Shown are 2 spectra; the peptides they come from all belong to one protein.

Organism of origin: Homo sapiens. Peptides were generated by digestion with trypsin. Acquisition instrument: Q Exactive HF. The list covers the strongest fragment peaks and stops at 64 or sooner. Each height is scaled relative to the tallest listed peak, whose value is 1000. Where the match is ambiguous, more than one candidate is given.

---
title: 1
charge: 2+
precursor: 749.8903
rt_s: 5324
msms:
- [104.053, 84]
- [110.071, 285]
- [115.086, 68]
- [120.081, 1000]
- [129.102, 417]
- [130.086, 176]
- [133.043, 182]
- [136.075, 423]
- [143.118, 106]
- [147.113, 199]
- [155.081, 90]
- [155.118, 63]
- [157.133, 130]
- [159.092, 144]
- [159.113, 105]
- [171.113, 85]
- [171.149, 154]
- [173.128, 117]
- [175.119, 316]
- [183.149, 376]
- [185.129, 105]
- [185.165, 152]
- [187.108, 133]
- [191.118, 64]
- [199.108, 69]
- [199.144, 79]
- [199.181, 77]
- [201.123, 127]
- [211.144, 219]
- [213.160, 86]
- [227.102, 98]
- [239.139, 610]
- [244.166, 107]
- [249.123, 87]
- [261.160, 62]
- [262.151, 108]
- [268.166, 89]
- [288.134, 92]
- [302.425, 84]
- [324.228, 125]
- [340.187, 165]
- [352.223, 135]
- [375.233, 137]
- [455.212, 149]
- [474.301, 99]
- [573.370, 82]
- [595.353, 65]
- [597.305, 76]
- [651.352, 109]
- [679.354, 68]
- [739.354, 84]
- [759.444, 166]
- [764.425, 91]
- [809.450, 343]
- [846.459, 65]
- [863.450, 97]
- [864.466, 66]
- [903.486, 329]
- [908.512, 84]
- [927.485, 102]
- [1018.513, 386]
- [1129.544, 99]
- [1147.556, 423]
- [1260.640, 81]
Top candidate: (+27.99)-IPIEDGSGEVVLSR (high, 85%); else none of these (very low, 15%)
Interpreted peaks: {"b2": 239.139, "y11": 1147.556, "y10": 1018.513, "y9": 903.486, "y1": 175.119, "a2": 211.144, "internal PIE": 340.187, "internal PIED": 455.212, "y3": 375.233, "b3": 352.223, "a3": 324.228, "y2": 262.151, "y4": 474.301, "y11-H2O": 1129.544, "y5": 573.370, "y12": 1260.640, "y13++": 679.354, "y8": 846.459}

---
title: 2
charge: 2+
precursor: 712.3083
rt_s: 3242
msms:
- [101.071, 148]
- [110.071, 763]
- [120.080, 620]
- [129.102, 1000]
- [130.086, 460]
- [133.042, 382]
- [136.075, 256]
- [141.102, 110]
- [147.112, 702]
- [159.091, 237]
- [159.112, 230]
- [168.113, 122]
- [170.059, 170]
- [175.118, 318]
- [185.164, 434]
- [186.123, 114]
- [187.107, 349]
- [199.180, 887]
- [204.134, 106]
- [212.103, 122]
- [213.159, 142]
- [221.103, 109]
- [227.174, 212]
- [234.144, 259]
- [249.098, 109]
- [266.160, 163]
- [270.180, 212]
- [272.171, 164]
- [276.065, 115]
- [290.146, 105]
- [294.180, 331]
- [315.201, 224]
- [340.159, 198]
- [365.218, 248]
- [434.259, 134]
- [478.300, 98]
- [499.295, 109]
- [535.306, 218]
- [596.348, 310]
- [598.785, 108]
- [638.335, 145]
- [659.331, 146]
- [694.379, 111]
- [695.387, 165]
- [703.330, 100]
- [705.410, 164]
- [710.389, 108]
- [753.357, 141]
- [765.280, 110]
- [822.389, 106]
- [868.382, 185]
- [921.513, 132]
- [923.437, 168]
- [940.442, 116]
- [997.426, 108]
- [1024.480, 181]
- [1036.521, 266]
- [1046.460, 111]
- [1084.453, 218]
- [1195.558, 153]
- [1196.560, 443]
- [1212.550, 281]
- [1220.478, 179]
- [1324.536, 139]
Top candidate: VSH(+15.99)SEDDC(+57.02)LAFK (high, 90%)
Interpreted peaks: {"y1-H2O": 129.102, "imm H": 110.071, "y1": 147.112, "imm F": 120.080, "y1-NH3": 130.086, "imm C(cam)": 133.042, "b2": 187.107, "y2": 294.180, "y3": 365.218, "a2": 159.112, "y9": 1084.453, "b3": 340.159, "y7": 868.382, "y10-NH3": 1220.478, "y5": 638.335, "y6": 753.357, "y11": 1324.536, "y8": 997.426, "y4": 478.300}

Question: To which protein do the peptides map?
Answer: Complement C3 (C3, P01024).